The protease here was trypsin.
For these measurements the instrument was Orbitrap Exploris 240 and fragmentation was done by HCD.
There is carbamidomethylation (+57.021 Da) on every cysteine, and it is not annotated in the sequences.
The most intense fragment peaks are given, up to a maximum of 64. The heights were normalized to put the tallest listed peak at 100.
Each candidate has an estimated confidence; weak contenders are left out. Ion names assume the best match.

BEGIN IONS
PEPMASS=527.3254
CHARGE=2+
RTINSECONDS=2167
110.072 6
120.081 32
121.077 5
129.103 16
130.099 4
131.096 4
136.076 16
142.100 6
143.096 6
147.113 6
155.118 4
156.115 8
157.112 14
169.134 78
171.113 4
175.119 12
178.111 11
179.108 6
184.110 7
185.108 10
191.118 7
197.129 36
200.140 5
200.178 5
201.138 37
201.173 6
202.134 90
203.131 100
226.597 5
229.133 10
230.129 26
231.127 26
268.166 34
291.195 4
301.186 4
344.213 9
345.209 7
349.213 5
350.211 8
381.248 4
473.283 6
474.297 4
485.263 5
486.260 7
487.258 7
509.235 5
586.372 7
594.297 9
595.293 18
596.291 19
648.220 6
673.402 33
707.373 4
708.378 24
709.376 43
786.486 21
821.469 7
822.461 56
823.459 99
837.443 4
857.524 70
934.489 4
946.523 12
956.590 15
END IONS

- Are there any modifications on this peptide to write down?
  Modifications to report: none.

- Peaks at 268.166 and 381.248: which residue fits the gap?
  The residue matching the gap of 113.082 is leucine or isoleucine (L/I), residue mass 113.084.

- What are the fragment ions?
  169.134 = a2; 857.524 = y8; 197.129 = b2; 268.166 = b3; 673.402 = y6; 786.486 = y7; 956.590 = y9; 175.119 = y1; 229.133 = y2-17; 586.372 = y5; 473.283 = y4; 381.248 = b4

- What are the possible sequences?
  {"PVALSIVQAR": "99%"}

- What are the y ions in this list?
  y1, y4, y5, y6, y7, y8 and y9.